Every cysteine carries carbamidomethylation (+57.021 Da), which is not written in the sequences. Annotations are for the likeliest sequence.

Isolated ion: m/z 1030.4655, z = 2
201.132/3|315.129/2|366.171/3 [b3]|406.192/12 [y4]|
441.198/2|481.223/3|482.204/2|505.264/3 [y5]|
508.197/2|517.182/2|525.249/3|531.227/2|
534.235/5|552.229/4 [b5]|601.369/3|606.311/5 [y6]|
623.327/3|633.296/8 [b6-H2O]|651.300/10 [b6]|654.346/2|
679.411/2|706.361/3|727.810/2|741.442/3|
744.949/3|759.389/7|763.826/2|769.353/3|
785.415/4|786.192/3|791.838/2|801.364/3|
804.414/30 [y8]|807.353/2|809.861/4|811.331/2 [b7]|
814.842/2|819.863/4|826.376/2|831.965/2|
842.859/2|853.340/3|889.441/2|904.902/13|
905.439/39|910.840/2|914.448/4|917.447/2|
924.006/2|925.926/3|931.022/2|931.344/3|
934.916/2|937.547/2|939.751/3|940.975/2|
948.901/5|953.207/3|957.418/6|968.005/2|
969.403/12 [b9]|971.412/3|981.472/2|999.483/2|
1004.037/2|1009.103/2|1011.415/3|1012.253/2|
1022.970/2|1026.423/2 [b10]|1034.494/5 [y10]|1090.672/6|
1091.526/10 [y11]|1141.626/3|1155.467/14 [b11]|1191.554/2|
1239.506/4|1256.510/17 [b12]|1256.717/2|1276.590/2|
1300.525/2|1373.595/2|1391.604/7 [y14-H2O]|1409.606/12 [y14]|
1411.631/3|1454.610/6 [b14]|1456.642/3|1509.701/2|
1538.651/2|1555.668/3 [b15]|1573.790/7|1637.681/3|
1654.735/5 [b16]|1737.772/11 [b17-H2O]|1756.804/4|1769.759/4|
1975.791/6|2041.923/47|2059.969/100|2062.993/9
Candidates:
* TYTDAVCGTGETPTTVTASQ 99%
Precursor mass error: +5.5 ppm
Share of listed intensity explained: 30%
Bond coverage: 11 of 19
Measured neutral mass: 2058.916 Da

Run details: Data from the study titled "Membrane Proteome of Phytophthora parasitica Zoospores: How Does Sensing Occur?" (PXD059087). Sample from Phytophthora nicotianae. Recorded for this sample: material: zoospore cell body membrane fraction; time: zoospore stage; medium: V8 liquid medium, then 2% water agar for 7 days, zoospores released in water; extract: membrane-enriched (Mem-PER), SDS-PAGE gel band in-gel tryptic digest. The sample was digested using trypsin. Acquired on timsTOF Pro.